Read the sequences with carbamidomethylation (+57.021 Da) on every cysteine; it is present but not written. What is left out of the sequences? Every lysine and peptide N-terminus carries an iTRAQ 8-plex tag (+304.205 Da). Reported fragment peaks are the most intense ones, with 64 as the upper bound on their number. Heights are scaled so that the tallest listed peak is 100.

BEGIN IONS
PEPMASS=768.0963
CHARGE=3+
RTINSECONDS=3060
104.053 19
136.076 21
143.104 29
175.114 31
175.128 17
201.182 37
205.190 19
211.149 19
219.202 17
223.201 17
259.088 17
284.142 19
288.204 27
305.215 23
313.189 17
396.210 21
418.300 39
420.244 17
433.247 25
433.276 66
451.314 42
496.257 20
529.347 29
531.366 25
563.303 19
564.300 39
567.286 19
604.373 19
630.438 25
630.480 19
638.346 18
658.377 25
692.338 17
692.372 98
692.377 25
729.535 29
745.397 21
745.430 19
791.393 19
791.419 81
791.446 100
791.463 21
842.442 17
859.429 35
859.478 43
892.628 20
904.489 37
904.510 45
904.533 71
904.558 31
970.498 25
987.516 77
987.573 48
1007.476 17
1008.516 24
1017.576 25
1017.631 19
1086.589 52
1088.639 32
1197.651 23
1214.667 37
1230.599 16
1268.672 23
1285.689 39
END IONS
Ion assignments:
  288.204 y2 +LR
  529.347 y4 +QL
  658.377 y5 +E
  745.430 y6 +S
  859.478 y7 +N
  987.516 y8 +Q
  1086.589 y9 +V
  1214.667 y10 +Q
  1285.689 y11 +A
  433.276 b1 +Q
  692.372 b3 +MQ
  791.446 b4 +V
  904.533 b5 +L
  1088.639 b7 +LA
  842.442 y7-NH3
  970.498 y8-NH3
  1268.672 y11-NH3
  313.189 int(LAQ)
  104.053 M immonium
  305.215 intact tag
Rank 1: QMQVLLAQVQNSEQLLR (0.99)
PTMs: only the fixed ones
Elemental formula: C92[13C]7H172N29[15N]O30S
Error: -4.8 ppm
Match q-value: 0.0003
Taxon: Felis catus

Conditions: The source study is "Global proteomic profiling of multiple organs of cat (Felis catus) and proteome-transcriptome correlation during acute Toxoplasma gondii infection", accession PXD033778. The sample was prepared from Felis catus. Conditions of this sample: time: 7 days post-infection. The protease here was trypsin. The spectra were recorded on TripleTOF 5600.